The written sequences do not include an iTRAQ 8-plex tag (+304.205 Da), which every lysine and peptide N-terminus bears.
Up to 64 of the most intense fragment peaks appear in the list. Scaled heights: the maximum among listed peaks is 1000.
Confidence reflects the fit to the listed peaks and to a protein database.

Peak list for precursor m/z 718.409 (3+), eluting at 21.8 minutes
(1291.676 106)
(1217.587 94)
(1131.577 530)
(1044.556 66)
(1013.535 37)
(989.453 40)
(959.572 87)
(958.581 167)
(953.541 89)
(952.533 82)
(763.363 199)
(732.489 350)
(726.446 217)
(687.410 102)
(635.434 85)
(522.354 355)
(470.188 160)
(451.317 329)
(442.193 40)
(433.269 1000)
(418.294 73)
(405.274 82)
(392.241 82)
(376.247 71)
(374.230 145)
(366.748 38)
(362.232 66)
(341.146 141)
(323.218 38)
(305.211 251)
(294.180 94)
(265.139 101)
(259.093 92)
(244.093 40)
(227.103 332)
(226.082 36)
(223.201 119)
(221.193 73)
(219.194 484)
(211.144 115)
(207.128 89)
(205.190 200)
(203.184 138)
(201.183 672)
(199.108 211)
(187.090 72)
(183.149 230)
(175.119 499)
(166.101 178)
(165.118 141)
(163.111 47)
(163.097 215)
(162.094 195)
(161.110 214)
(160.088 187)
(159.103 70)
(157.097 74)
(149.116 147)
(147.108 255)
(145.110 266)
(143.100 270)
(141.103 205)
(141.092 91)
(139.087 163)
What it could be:
1) QPPVPENEPEPLAK - high
Elemental formula: C83[13C]14H157N23[15N]2O29; Explained intensity: 30%; Cleavages seen: 8 of 13; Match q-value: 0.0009; Precursor neutral mass: 2152.205 Da; Order taken from the database: P2-V4, P5-E6, N7-E8, P9-E10
Annotation: 451.317 [y1], 522.354 [y2], 635.434 [y3], 732.489 [y4], 366.748 [y4^2+], 958.581 [y6], 433.269 [b1], 726.446 [b4], 952.533 [b6], 405.274 [a1], 294.180 [int PPV], 341.146 [int PEN], 470.188 [int PENE], 305.211 [intact tag], 953.541 [b6 13C]

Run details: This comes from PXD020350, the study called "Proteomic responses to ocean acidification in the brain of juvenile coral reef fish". The origin of the sample is Acanthochromis polyacanthus. Sample conditions: material: whole brain; time: juvenile, 5 weeks old; extract: protein, tryptic peptides, SCX fractionated; mixed channels: control and elevated CO2 (short-term, long-term, inter-generational) for sensitive and tolerant parental phenotypes. Proteolysis was carried out with trypsin. Spectrometer: Q Exactive HF.